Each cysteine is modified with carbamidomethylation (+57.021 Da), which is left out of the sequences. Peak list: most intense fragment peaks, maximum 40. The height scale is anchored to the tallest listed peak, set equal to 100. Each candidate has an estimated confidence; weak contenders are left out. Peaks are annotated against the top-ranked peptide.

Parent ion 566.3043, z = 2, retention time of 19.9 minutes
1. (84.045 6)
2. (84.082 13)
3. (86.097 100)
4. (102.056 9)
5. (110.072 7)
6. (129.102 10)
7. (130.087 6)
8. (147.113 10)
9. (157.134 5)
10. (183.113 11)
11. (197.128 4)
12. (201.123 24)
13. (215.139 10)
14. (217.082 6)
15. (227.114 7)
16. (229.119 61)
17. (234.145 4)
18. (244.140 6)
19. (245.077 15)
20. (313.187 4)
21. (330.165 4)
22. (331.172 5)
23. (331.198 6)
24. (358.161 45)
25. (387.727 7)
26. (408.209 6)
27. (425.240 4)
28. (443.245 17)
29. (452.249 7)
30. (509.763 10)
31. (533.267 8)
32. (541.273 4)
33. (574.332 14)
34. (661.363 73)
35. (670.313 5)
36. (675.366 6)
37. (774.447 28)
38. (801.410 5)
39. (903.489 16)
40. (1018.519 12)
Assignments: {"immonium E-18": 84.045, "immonium K-17": 84.082, "immonium L/I": 86.097, "immonium E": 102.056, "y1-18": 129.102, "y1-17": 130.087, "y1": 147.113, "a2": 201.123, "internal DE-28": 217.082, "b2": 229.119, "y2": 234.145, "internal SR": 244.140, "internal DE": 245.077, "y3-18": 313.187, "a3": 330.165, "internal SSR": 331.172, "y3": 331.198, "b3": 358.161, "y7^2+": 387.727, "y8-18^2+": 443.245, "y8^2+": 452.249, "y9^2+": 509.763, "y5": 574.332, "y6": 661.363, "y7": 774.447, "b7": 801.410, "y8": 903.489, "y9": 1018.519}
Suggested sequence: IDEISSRPSK, secure
Modifications: none
Theoretical neutral mass: 1130.5932 Da
Explained intensity: 87%
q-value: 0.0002
Source protein: Apoptosis-inducing factor 1, mitochondrial (AIFM1, A0A671W916)
Protein's organism: Sparus aurata
Precursor neutral mass: 1130.594 Da
Residues whose order the peaks leave open: S6-R7

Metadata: Sample: Sparus aurata. Proteins were subjected to digestion with trypsin. Data acquired on Q Exactive.